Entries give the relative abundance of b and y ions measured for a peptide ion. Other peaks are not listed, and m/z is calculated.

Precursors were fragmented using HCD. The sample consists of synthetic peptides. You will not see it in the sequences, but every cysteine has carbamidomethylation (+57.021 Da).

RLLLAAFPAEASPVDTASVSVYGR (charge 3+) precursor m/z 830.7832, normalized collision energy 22
(175.1190 2) <y1>
(232.1404 8) <y2>
(319.7210 1) <b6++>
(383.2765 1) <b3>
(393.2552 4) <b7++>
(395.2037 17) <y3>
(441.7816 7) <b8++>
(470.2484 1) <y9++>
(477.3002 7) <b9++>
(494.2722 9) <y4>
(496.3606 4) <b4>
(541.8215 39) <b10++>
(567.3977 4) <b5>
(577.3400 44) <b11++>
(581.3042 32) <y5>
(620.8561 31) <b12++>
(625.8224 100) <y12++>
(638.4348 15) <b6>
(669.3384 25) <y13++>
(680.3726 11) <y6>
(704.8570 2) <y14++>
(718.9166 5) <b14++>
(767.4046 34) <y7>
(776.4301 5) <b15++>
(785.5032 62) <b7>
(826.9540 13) <b16++>
(838.4418 18) <y8>
(853.4232 26) <y17++>
(862.4725 6) <b17++>
(905.9885 6) <b18++>
(926.9574 3) <y18++>
(939.4894 13) <y9>
(953.5931 9) <b9>
(955.5227 4) <b19++>
(999.0388 3) <b20++>
(1054.5164 21) <y10>
(1082.6357 10) <b10>
(1130.1046 2) <b22++>
(1153.6729 18) <b11>
(1240.7048 40) <b12>
(1250.6376 56) <y12>
(1337.6696 12) <y13>
(1408.7067 4) <y14>
(1436.8260 2) <b14>
(1537.7493 1) <y15>

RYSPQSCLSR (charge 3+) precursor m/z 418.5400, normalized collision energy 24
(175.1190 21) <y1>
(252.6319 3) <b4++>
(262.1510 24) <y2>
(268.1365 5) <y4++>
(316.6612 9) <b5++>
(320.1717 9) <b2>
(360.1772 5) <b6++>
(375.2350 45) <y3>
(407.2037 100) <b3>
(496.7346 37) <b8++>
(504.2565 26) <b4>
(535.2657 37) <y4>
(540.2505 3) <b9++>
(622.2977 96) <y5>
(632.3151 25) <b5>
(719.3471 8) <b6>
(750.3563 5) <y6>

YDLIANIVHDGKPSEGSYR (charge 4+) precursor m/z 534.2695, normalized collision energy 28
(175.1190 3) <y1>
(279.0975 50) <b2>
(392.1816 18) <b3>
(398.1852 23) <y7++>
(411.5267 2) <y11+++>
(444.5495 4) <y12+++>
(482.2358 8) <y4>
(482.2442 8) <y13+++>
(490.7434 6) <y9++>
(505.2657 2) <b4>
(520.2585 15) <y14+++>
(543.9375 100) <y15+++>
(548.2569 7) <y10++>
(581.6322 71) <y16+++>
(611.2784 3) <y5>
(616.7864 29) <y11++>
(619.3269 73) <y17+++>
(657.6692 41) <y18+++>
(666.3206 26) <y12++>
(698.3104 3) <y6>
(722.8626 8) <y13++>
(779.8840 16) <y14++>
(795.3632 17) <y7>
(803.4298 2) <b7>
(815.4026 60) <y15++>
(871.9446 12) <y16++>
(980.4760 2) <b18++>
(980.4796 2) <y9>

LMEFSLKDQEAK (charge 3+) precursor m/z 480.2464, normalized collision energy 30
(147.1128 41) <y1>
(218.1499 28) <y2>
(245.1318 18) <b2>
(359.6901 5) <y6++>
(374.1744 4) <b3>
(416.2322 3) <y7++>
(459.7482 20) <y8++>
(475.2511 14) <y4>
(533.2824 53) <y9++>
(590.2780 26) <y5>
(597.8037 82) <y10++>
(663.3239 100) <y11++>
(718.3730 27) <y6>
(831.4570 11) <y7>
(918.4891 21) <y8>
(1065.5575 15) <y9>

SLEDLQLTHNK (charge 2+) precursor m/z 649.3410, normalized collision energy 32
(147.1128 7) <y1>
(201.1234 100) <b2>
(261.1557 35) <y2>
(330.1660 14) <b3>
(370.7061 2) <y6++>
(398.2146 46) <y3>
(427.2481 7) <y7++>
(445.1929 34) <b4>
(484.7616 8) <y8++>
(499.2623 57) <y4>
(549.2829 24) <y9++>
(558.2770 11) <b5>
(576.2882 1) <b10++>
(605.8250 9) <y10++>
(612.3464 49) <y5>
(686.3356 4) <b6>
(740.4050 36) <y6>
(799.4196 3) <b7>
(853.4890 36) <y7>
(968.5160 54) <y8>
(1037.5262 2) <b9>
(1097.5586 70) <y9>
(1151.5691 2) <b10>

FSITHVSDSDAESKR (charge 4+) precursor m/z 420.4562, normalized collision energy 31
(175.1190 41) <y1>
(195.6266 30) <y3++>
(235.1077 16) <b2>
(260.1479 8) <y4++>
(264.7997 4) <y7+++>
(293.6528 3) <b5++>
(295.6665 77) <y5++>
(303.2139 16) <y2>
(353.1799 10) <y6++>
(390.2459 100) <y3>
(396.6960 33) <y7++>
(410.8618 47) <y11+++>
(444.5444 43) <y12+++>
(454.2094 14) <y8++>
(482.2391 14) <y13+++>
(497.7254 48) <y9++>
(511.2498 34) <y14+++>
(519.2885 75) <y4>
(545.2460 4) <b10++>
(547.2596 43) <y10++>
(586.2984 4) <b5>
(590.3256 62) <y5>
(615.7891 41) <y11++>
(666.3129 47) <y12++>
(685.3668 4) <b6>
(705.3526 26) <y6>
(792.3846 20) <y7>
(907.4116 17) <y8>
(994.4436 46) <y9>
(1093.5120 17) <y10>

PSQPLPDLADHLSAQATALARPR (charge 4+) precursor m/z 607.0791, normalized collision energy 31
(175.1190 3) <y1>
(185.0921 10) <b2>
(272.1717 2) <y2>
(313.1506 16) <b3>
(410.2034 1) <b4>
(428.2616 1) <y8++>
(428.2728 1) <y3>
(464.6004 5) <y13+++>
(502.9427 1) <y14+++>
(523.2875 4) <b5>
(526.6218 3) <y15+++>
(527.8094 3) <y10++>
(564.3164 16) <y16+++>
(571.3254 21) <y11++>
(586.2908 4) <b11++>
(627.8675 13) <y12++>
(635.0096 100) <y18+++>
(642.8328 1) <b12++>
(672.7043 10) <y19+++>
(696.3969 14) <y13++>
(705.0553 36) <y20+++>
(735.3672 3) <b7>
(753.9104 9) <y14++>
(776.7521 2) <y22+++>
(789.4290 8) <y15++>
(845.9710 6) <y16++>
(903.4845 3) <y17++>
(952.0109 53) <y18++>
(1008.5529 2) <y19++>
(1034.5153 1) <b10>
(1057.0792 6) <y20++>

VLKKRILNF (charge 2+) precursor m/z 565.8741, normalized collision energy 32
(166.0863 18) <y1>
(213.1598 15) <b2>
(280.1292 13) <y2>
(426.3131 13) <b7++>
(459.7978 68) <y7++>
(469.3497 6) <b4>
(483.3346 29) <b8++>
(516.3398 55) <y8++>
(662.3984 20) <y5>
(790.4934 59) <y6>
(851.6189 16) <b7>
(918.5883 100) <y7>
(965.6619 7) <b8>
(1031.6724 12) <y8>

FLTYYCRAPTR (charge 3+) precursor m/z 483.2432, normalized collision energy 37
(175.1190 28) <y1>
(187.1133 1) <y3++>
(261.1598 9) <b2>
(276.1666 1) <y2>
(300.6824 2) <y5++>
(362.2074 1) <b3>
(373.2194 11) <y3>
(380.6978 5) <y6++>
(444.2565 16) <y4>
(462.2294 16) <y7++>
(543.7611 25) <y8++>
(586.7815 1) <b9++>
(594.2849 100) <y9++>
(600.3576 1) <y5>
(650.8270 24) <y10++>
(760.3882 1) <y6>
(923.4516 1) <y7>

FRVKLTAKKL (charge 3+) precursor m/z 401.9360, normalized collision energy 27
(132.1019 30) <y1>
(230.1681 1) <y4++>
(260.1969 34) <y2>
(266.1737 17) <b4++>
(280.6920 30) <y5++>
(304.1768 21) <b2>
(322.7158 81) <b5++>
(337.2340 24) <y6++>
(373.2396 12) <b6++>
(388.2918 18) <y3>
(401.2815 2) <y7++>
(403.2452 14) <b3>
(408.7581 4) <b7++>
(450.8157 4) <y8++>
(459.3289 36) <y4>
(472.8056 69) <b8++>
(531.3401 100) <b4>
(536.8531 71) <b9++>
(560.3766 79) <y5>
(644.4243 17) <b5>
(673.4607 13) <y6>
(745.4719 4) <b6>
(816.5090 15) <b7>
(944.6040 14) <b8>

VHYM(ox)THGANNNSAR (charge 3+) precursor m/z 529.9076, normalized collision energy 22
(175.1190 2) <y1>
(237.1346 48) <b2>
(333.1881 2) <y3>
(393.1736 11) <b6++>
(400.1979 3) <b3>
(402.1914 2) <y8++>
(421.6843 5) <b7++>
(447.2310 2) <y4>
(457.2029 6) <b8++>
(470.7208 2) <y9++>
(514.2244 4) <b9++>
(521.2447 3) <y10++>
(561.2739 2) <y5>
(571.2458 1) <b10++>
(594.7624 8) <y11++>
(675.3169 7) <y6>
(676.2940 100) <y12++>
(707.3019 1) <b13++>
(744.8235 5) <y13++>
(746.3540 2) <y7>
(803.3754 8) <y8>
(1041.4821 1) <y10>